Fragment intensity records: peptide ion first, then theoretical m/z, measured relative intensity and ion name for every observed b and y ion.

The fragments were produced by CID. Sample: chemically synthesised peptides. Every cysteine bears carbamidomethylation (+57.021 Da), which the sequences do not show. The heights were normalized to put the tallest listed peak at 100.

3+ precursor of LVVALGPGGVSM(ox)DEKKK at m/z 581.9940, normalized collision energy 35
213.160 10 b2
275.208 1 y2
312.228 4 b3
324.190 1 y5(2+)
383.265 7 b4
403.303 1 y3
441.223 1 y7(2+)
490.758 1 y8(2+)
496.349 15 b5
519.268 1 y9(2+)
532.345 1 y4
547.779 1 y10(2+)
553.371 5 b6
596.306 14 y11(2+)
624.816 52 y12(2+)
647.372 1 y5
650.424 1 b7
681.358 20 y13(2+)
707.445 1 b8
716.877 50 y14(2+)
735.387 1 b15(2+)
764.466 1 b9
766.411 100 y15(2+)
794.408 1 y6
799.435 1 b16(2+)
815.945 4 y16(2+)
863.535 1 b10
881.440 1 y7
980.508 1 y8
1037.530 1 y9
1191.604 1 y11
1212.629 1 b13

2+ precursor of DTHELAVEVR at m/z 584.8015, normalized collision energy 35
175.119 2 y1
217.082 1 b2
274.187 28 y2
287.171 1 y5(2+)
334.156 1 b6(2+)
354.141 10 b3
403.230 12 y3
408.235 1 y7(2+)
448.211 1 b8(2+)
476.764 100 y8(2+)
483.183 27 b4
502.298 18 y4
527.288 58 y9(2+)
573.336 34 y5
596.267 12 b5
667.305 15 b6
686.420 48 y6
766.373 10 b7
815.462 45 y7
895.416 18 b8
952.521 3 y8
994.484 3 b9

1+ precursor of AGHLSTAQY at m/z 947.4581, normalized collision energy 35
266.125 2 b3
310.140 1 y2
379.209 16 b4
381.177 1 y3
466.241 11 b5
482.225 1 y4
567.289 15 b6
569.257 2 y5
638.326 63 b7
682.341 6 y6
766.384 100 b8
819.400 33 y7
876.421 1 y8

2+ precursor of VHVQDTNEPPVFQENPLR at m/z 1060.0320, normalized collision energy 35
336.203 5 b3
385.256 4 y3
464.262 2 b4
499.299 5 y4
550.298 1 y9(2+)
559.267 1 b10(2+)
579.289 7 b5
598.825 2 y10(2+)
628.341 4 y5
663.346 1 y11(2+)
680.336 4 b6
682.336 1 b12(2+)
720.367 1 y12(2+)
746.365 1 b13(2+)
756.400 11 y6
770.891 1 y13(2+)
794.379 7 b7
810.886 1 b14(2+)
828.405 1 y14(2+)
867.908 1 b15(2+)
892.434 1 y15(2+)
903.468 21 y7
916.434 1 b16(2+)
923.422 69 b8
941.968 5 y16(2+)
1002.537 4 y8
1010.498 7 y17(2+)
1020.474 6 b9
1099.589 5 y9
1117.527 1 b10
1196.642 100 y10
1216.596 10 b11
1325.685 9 y11
1363.664 5 b12
1439.728 7 y12
1491.723 3 b13
1540.775 11 y13
1620.765 3 b14
1655.802 6 y14
1734.808 4 b15
1783.861 6 y15
1831.861 1 b16
1882.929 4 y16
1944.945 2 b17

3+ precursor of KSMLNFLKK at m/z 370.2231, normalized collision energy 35
138.108 1 y2(2+)
147.113 3 y1
174.091 1 b3(2+)
194.650 1 y3(2+)
230.633 1 b4(2+)
268.184 7 y4(2+)
275.208 4 y2
287.655 1 b5(2+)
325.205 5 y5(2+)
347.175 5 b3
361.189 2 b6(2+)
381.747 2 y6(2+)
388.292 14 y3
417.731 1 b7(2+)
447.267 10 y7(2+)
460.259 6 b4
481.778 5 b8(2+)
490.784 100 y8(2+)
535.360 10 y4
574.302 3 b5
649.403 3 y5
721.370 2 b6
762.487 2 y6
834.454 2 b7

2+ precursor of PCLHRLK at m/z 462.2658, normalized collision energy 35
147.113 13 y1
258.091 63 b2
260.197 16 y2
277.182 5 y4(2+)
332.671 14 b5(2+)
371.175 38 b3
389.213 43 b6(2+)
413.739 99 y6(2+)
416.298 59 y3
508.234 21 b4
553.357 60 y4
664.335 24 b5
666.441 100 y5
777.419 33 b6
826.472 15 y6